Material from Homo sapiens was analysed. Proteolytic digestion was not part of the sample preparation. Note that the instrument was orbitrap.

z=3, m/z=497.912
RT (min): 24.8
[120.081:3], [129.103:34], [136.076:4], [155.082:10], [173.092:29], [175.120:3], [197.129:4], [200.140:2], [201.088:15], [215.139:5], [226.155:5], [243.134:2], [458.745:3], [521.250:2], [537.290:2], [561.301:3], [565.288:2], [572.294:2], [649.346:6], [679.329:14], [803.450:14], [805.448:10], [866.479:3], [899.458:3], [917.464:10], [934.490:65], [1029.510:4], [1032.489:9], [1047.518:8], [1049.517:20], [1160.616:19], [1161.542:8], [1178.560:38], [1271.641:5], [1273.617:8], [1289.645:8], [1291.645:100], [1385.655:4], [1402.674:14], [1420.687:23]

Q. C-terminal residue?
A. The residue is methionine (M).

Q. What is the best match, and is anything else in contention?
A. AELEDERKQRSM - 99%

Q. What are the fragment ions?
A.
ion	m/z
a2	173.092
b2	201.088
internal-EL-CO	215.139
internal-EL	243.134
y7-H2O²⁺	458.745
y4	521.250
y5	649.346
y6	805.448
y7-NH3	917.464
y7	934.490
y8-NH3	1032.489
y8	1049.517
y9-NH3	1161.542
y9	1178.560
y10	1291.645
y11-H2O	1402.674
y11	1420.687

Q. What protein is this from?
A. Myosin-9 (MYH9, P35579), residues 1596 to 1607.